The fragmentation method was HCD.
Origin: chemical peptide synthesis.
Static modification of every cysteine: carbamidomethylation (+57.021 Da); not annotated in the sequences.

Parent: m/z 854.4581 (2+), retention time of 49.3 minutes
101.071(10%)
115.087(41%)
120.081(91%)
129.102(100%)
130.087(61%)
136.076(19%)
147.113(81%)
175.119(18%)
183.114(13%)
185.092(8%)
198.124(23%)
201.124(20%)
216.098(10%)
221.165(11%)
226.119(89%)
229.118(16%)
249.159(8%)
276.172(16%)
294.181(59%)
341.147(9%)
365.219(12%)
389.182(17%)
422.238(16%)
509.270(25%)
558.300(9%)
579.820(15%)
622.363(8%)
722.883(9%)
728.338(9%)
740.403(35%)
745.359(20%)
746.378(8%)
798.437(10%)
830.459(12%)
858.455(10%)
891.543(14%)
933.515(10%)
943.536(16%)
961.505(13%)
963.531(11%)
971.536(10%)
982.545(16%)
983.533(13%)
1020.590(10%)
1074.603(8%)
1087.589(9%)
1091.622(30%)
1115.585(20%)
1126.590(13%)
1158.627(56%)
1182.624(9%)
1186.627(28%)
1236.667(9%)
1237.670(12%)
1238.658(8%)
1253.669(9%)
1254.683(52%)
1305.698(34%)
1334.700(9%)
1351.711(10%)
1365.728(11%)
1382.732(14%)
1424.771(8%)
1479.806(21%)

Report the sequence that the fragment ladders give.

The 2+ precursor at m/z 854.4581 corresponds to a neutral mass of 1706.902 Da.

We read the y series from the C-terminus, starting from water plus a proton (19.018):
y1 147.113: +128.095 = K
y2 294.181: +147.068 = F
y3 365.219: +71.038 = A
y4 422.238: +57.019 = G
y5 509.270: +87.032 = S
y6 622.363: +113.093 = L/I
y8 891.543: +269.180 = a mass that would fit L/I + R
y9 1020.590: +129.047 = E
y10 1091.622: +71.032 = A
y11 1254.683: +163.061 = Y
y12 1382.732: +128.049 = Q
Delta (MH+ - last y): 325.18 = an open gap

Result: [325.18]QYAE[269.180]LSGAFK, incomplete where a mass is shown. L is written for L/I.

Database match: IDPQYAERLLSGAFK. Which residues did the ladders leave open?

325.18 Da is IDP, whose residues add up to 325.164.
269.180 Da is RL, whose residues add up to 269.185.
Peptide mass: 1706.899 Da (calculated).

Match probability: 0.99
Marked peaks: 129.102 is y1-H2O; 120.081 is imm F; 226.119 is PQ internal; 147.113 is y1; 130.087 is y1-NH3; 294.181 is y2; 1254.683 is y11; 740.403 is y13^2+; 1091.622 is y10; 509.270 is y5; 198.124 is PQ-CO internal; 1479.806 is y13; 745.359 is PQYAER internal; 201.124 is a2; 136.076 is imm Y; 389.182 is PQY internal; 229.118 is b2; 422.238 is y4; 276.172 is y2-H2O; 891.543 is y8; 1382.732 is y12; 365.219 is y3; 1237.670 is y11-NH3; 1365.728 is y12-NH3; 216.098 is SGA internal; 101.071 is imm Q; 1020.590 is y9; 341.147 is DPQ internal; 1236.667 is y11-H2O; 1182.624 is b10-NH3; 1074.603 is y10-NH3; 622.363 is y6